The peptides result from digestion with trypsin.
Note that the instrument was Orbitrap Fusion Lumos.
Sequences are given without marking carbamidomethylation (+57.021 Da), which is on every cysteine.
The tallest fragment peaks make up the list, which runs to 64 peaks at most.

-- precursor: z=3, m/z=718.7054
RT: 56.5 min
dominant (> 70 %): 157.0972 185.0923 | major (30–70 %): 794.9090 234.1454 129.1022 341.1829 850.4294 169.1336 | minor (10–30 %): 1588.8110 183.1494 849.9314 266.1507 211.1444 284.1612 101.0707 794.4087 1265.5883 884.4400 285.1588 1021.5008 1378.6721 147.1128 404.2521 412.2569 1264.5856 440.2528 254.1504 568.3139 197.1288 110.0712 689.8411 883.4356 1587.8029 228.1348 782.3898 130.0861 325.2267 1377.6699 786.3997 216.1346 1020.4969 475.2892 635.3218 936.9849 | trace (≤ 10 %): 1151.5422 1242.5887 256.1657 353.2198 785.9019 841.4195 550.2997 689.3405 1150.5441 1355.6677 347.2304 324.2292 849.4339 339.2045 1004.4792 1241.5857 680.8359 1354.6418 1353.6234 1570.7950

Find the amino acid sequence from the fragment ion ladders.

In neutral form, the 3+ precursor at m/z 718.7054 has a mass of 2153.094 Da.

We read the y series from the C-terminus, starting from water plus a proton (19.018):
y1 147.1128: +128.0950 = K
y2 234.1454: +87.0326 = S
y3 347.2304: +113.0850 = L/I
y4 404.2521: +57.0217 = G
y5 475.2892: +71.0371 = A
y6 635.3218: +160.0326 = C(+57.02)
y7 782.3898: +147.0680 = F
y8 883.4356: +101.0458 = T
y9 1020.4969: +137.0613 = H
From the last y ion up to MH+: 1133.60 = a gap that this step does not resolve

b fragments, read from the N-terminus, starting with one proton (1.007):
b2 185.0923: +184.0850 = possibly P + S
b3 284.1612: +99.0689 = V
b4 341.1829: +57.0217 = G
b5 440.2528: +99.0699 = V
b6 568.3139: +128.0611 = Q

Across the two ladders, b 568.3139 to the complement of y 1020.4969: 566.30 = a gap that this step does not resolve

The steps fix <gap 184.0850>VGVQ<gap 566.30>HTFCAGLSK, where a mass stands for residues that they leave open. L stands for leucine or isoleucine, which have the same mass.

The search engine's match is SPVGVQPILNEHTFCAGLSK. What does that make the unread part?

The gap of 184.0850 is SP, calculated 184.085.
The gap of 566.30 is PILNE, calculated 566.306.
The whole peptide comes to 2153.094 Da, against 2153.094 measured.

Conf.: high, 99%
Fragment ions: a2 at 157.0972, b2 at 185.0923, y2 at 234.1454, y1-H2O at 129.1022, b4 at 341.1829, int. PV-CO at 169.1336, int. PI-CO at 183.1494, b3-H2O at 266.1507, int. PI at 211.1444, b3 at 284.1612, imm. Q at 101.0707, int. GVQ at 285.1588, y1 at 147.1128, y4 at 404.2521, a5 at 412.2569, b5 at 440.2528, int. PVG at 254.1504, b6 at 568.3139, int. PV at 197.1288, imm. H at 110.0712, y8 at 883.4356, int. VQ at 228.1348, y7 at 782.3898, y1-NH3 at 130.0861, y2-H2O at 216.1346, y9 at 1020.4969, y5 at 475.2892, y6 at 635.3218, a3 at 256.1657, int. PVGV at 353.2198, b6-H2O at 550.2997, y3 at 347.2304, int. PIL at 324.2292, int. QPI at 339.2045